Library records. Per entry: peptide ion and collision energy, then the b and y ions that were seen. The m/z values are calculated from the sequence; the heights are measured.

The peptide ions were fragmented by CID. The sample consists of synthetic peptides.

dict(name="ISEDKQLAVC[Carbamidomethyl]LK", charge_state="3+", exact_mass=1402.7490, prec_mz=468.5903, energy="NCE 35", moz=np.array([645.8397,602.3237,519.2960,590.3331,537.8024,407.7189,443.2375,201.1234,701.3464,420.2275,703.4171,573.2878,295.6702,352.2122,480.2890,814.4305,445.1929,260.1516,260.1969,351.1768,416.2415,885.4677,492.7717,831.4757,330.1660,287.1476,572.7870,147.1128,629.3290,1144.5667,984.5360]), I=np.array([1.000,0.679,0.393,0.352,0.154,0.136,0.134,0.132,0.120,0.117,0.080,0.057,0.051,0.048,0.044,0.044,0.038,0.034,0.034,0.030,0.021,0.021,0.012,0.012,0.009,0.006,0.004,0.004,0.004,0.002,0.001]), ann=["y(11)++","y(10)++","y(4)","y(5)","y(9)++","b(7)++","b(8)++","b(2)","b(6)","y(3)","y(6)","b(5)","y(5)++","y(6)++","y(8)++","b(7)","b(4)","y(4)++","y(2)","b(6)++","y(7)++","b(8)","b(9)++","y(7)","b(3)","b(5)++","b(10)++","y(1)","b(11)++","b(10)","b(9)"])

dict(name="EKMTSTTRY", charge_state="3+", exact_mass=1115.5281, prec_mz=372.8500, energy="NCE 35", moz=np.array([439.2299,540.2776,270.6425,338.1823,314.1585,468.2344,220.1186,182.0812,627.3097,289.1361,577.2650,339.6600,258.1448,430.2025,490.2330,494.2500,364.6823,245.6201,390.1838,389.1853,728.3574,678.3127,195.0963]), I=np.array([1.000,0.650,0.258,0.114,0.099,0.094,0.076,0.073,0.065,0.062,0.058,0.048,0.041,0.040,0.037,0.034,0.026,0.022,0.014,0.013,0.008,0.008,0.002]), ann=["y(3)","y(4)","y(4)++","y(2)","y(5)++","b(8)++","y(3)++","y(1)","y(5)","b(5)++","b(5)","b(6)++","b(2)","y(7)++","b(4)","y(8)++","y(6)++","b(4)++","b(7)++","b(3)","y(6)","b(6)","b(3)++"])

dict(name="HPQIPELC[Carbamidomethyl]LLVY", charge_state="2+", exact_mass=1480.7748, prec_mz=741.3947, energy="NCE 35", moz=np.array([650.8577,601.3235,1201.6398,544.7815,1088.5558,1006.5278,702.3569,476.2616,281.1496,780.4324,667.3484,394.2336,815.4410,975.4717,488.2395,507.3177,1247.6704,1300.7083,573.3143,235.1190,408.2242,909.4750,363.1775,1344.7231,1119.6118,351.6821]), I=np.array([1.000,0.325,0.092,0.078,0.065,0.041,0.032,0.031,0.028,0.026,0.014,0.013,0.012,0.012,0.005,0.005,0.004,0.003,0.003,0.003,0.002,0.001,0.001,0.001,0.001,0.001]), ann=["b(11)++","b(10)++","b(10)","b(9)++","b(9)","y(8)","b(6)","b(4)","y(2)","y(6)","y(5)","y(3)","b(7)","b(8)","b(8)++","y(4)","y(10)","b(11)","b(5)","b(2)","b(7)++","y(7)","b(3)","y(11)","y(9)","b(6)++"])

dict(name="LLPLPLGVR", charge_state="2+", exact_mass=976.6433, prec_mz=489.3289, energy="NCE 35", moz=np.array([376.2449,751.4825,227.1754,541.3456,647.4490,437.3122,444.2929,324.2282,175.1190,331.2088,271.1765,654.4297,803.5389,274.1874,327.7185,864.5665,534.3650]), I=np.array([1.000,0.295,0.104,0.051,0.034,0.023,0.019,0.015,0.011,0.011,0.009,0.005,0.005,0.003,0.003,0.002,0.001]), ann=["y(7)++","y(7)","b(2)","y(5)","b(6)","b(4)","y(4)","b(3)","y(1)","y(3)","y(5)++","y(6)","b(8)","y(2)","y(6)++","y(8)","b(5)"])

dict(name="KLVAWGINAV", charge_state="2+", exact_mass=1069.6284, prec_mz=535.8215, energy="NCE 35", moz=np.array([477.2820,598.3712,473.2718,768.4767,882.5196,730.3882,412.2918,341.2547,953.5567,659.3511,303.1663,441.7634,189.1234,829.4567,942.5407,242.1863,416.2504,655.3926,384.7420,328.2000]), I=np.array([1.000,0.606,0.404,0.339,0.272,0.265,0.227,0.221,0.187,0.186,0.180,0.102,0.082,0.069,0.063,0.050,0.047,0.032,0.015,0.015]), ann=["b(9)++","b(5)","y(5)","b(7)","b(8)","y(7)","b(4)","b(3)","b(9)","y(6)","y(3)","b(8)++","y(2)","y(8)","y(9)","b(2)","y(4)","b(6)","b(7)++","b(6)++"])

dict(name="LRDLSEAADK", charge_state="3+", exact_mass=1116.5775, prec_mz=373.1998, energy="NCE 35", moz=np.array([404.2140,357.6927,293.1714,333.1768,533.2566,498.3035,585.3355,393.2112,310.6479,202.6106,270.1924,262.1397,714.3781,385.2194,267.1319,620.2886,249.6554,486.2433,147.1128,428.7298,424.7034,502.7540,193.1133,785.4152,167.0921,367.1900,733.3727]), I=np.array([1.000,0.551,0.530,0.512,0.427,0.311,0.245,0.229,0.172,0.150,0.144,0.117,0.104,0.103,0.097,0.083,0.058,0.056,0.053,0.041,0.022,0.016,0.010,0.004,0.004,0.001,0.001]), ann=["y(4)","b(6)++","b(5)++","y(3)","y(5)","b(4)","b(5)","b(7)++","y(6)++","y(4)++","b(2)","y(2)","b(6)","b(3)","y(5)++","y(6)","b(4)++","b(9)++","y(1)","b(8)++","y(8)++","y(9)++","b(3)++","b(7)","y(3)++","y(7)++","y(7)"])

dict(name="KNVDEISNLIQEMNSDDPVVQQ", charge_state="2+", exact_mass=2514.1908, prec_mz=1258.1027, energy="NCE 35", moz=np.array([1126.6102,1389.5951,1945.8807,1514.7520,1013.5262,1383.7114,570.3246,1132.4939,1185.0681,1628.7948,1502.6792,1001.4534,699.3672,1816.8381,1830.8538,900.4421,786.3992,1121.0388,1071.5046,1715.8269,685.3515,887.4105,1729.8062,1929.9222,1615.7632,858.4171,457.2405,586.2831,374.2034,800.3785,915.9305,973.4440,692.3594,1261.5365,473.2718]), I=np.array([1.000,0.555,0.429,0.398,0.397,0.357,0.337,0.246,0.237,0.209,0.206,0.195,0.178,0.176,0.131,0.096,0.092,0.090,0.089,0.076,0.074,0.068,0.066,0.064,0.053,0.053,0.039,0.028,0.026,0.026,0.024,0.020,0.018,0.007,0.005]), ann=["b(10)","y(12)","b(17)","b(13)","b(9)","b(12)","y(5)","y(10)","b(21)++","b(14)","y(13)","y(9)","b(6)","y(16)","b(16)","b(8)","b(7)","b(20)++","b(19)++","b(15)","y(6)","y(8)","y(15)","y(17)","y(14)","b(15)++","b(4)","b(5)","y(3)","y(7)","b(16)++","b(17)++","b(12)++","y(11)","y(4)"])

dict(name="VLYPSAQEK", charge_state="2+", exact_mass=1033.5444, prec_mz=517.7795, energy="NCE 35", moz=np.array([659.3359,411.7032,822.3992,376.2231,213.1598,330.1716,562.2831,468.2453,935.4833,473.2758,888.4462,475.2511,759.4036,404.2140,276.1554,631.3450,560.3079,147.1128,238.1292]), I=np.array([1.000,0.850,0.684,0.300,0.287,0.028,0.026,0.015,0.013,0.011,0.007,0.006,0.005,0.005,0.004,0.003,0.002,0.001,0.001]), ann=["y(6)","y(7)++","y(7)","b(3)","b(2)","y(6)++","y(5)","y(8)++","y(8)","b(4)","b(8)","y(4)","b(7)","y(3)","y(2)","b(6)","b(5)","y(1)","y(4)++"])

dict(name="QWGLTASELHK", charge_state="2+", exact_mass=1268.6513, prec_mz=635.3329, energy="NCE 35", moz=np.array([613.3304,785.4152,955.5208,684.3675,571.3036,478.2640,485.2507,526.2984,1123.5531,562.2802,657.3355,397.2558,898.4993,586.2984,372.1666,315.1452,284.1717,1141.6000,873.4101,449.7533,744.3675,986.4942,342.6874,393.2112,307.1689]), I=np.array([1.000,0.966,0.812,0.495,0.475,0.340,0.250,0.238,0.226,0.226,0.207,0.174,0.134,0.133,0.131,0.130,0.104,0.096,0.080,0.065,0.051,0.041,0.035,0.018,0.006]), ann=["y(5)","y(7)","y(9)","y(6)","y(10)++","y(9)++","b(4)","y(4)","b(10)","b(10)++","b(6)","y(3)","y(8)","b(5)","b(3)","b(2)","y(2)","y(10)","b(8)","y(8)++","b(7)","b(9)","y(6)++","y(7)++","y(5)++"])

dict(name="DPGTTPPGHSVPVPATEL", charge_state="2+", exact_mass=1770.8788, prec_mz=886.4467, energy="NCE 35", moz=np.array([1242.6113,530.2820,1046.4901,1300.6896,726.4033,820.8994,756.3781,472.2038,1401.7373,828.9332,705.8542,1410.7012,371.1561,860.3897,1203.6368,362.1922,825.4716,270.1085,780.4069,650.8484,947.4218,670.3357,912.5037,629.3505,1106.5841,1143.5430,1049.5626,723.3308,1511.7489,621.8093,433.2293,569.2566,1559.8064,1339.6641,1502.7849,572.2751,666.3093,523.7487,525.2849,602.3220,474.2145]), I=np.array([1.000,0.702,0.415,0.406,0.361,0.225,0.098,0.092,0.064,0.047,0.044,0.039,0.031,0.028,0.027,0.019,0.016,0.015,0.014,0.014,0.013,0.012,0.011,0.010,0.009,0.009,0.009,0.008,0.008,0.006,0.004,0.004,0.004,0.004,0.003,0.003,0.003,0.002,0.002,0.001,0.001]), ann=["b(13)","y(5)","b(11)","y(13)","y(7)","b(17)++","b(16)++","b(5)","y(14)","y(17)++","b(15)++","b(15)","b(4)","b(9)","y(12)","y(3)","y(8)","b(3)","y(16)++","y(13)++","b(10)","b(14)++","y(9)","y(6)","y(11)","b(12)","y(10)","b(8)","b(16)","b(13)++","y(4)","b(6)","y(16)","b(14)","y(15)","b(12)++","b(7)","b(11)++","y(10)++","y(12)++","b(10)++"])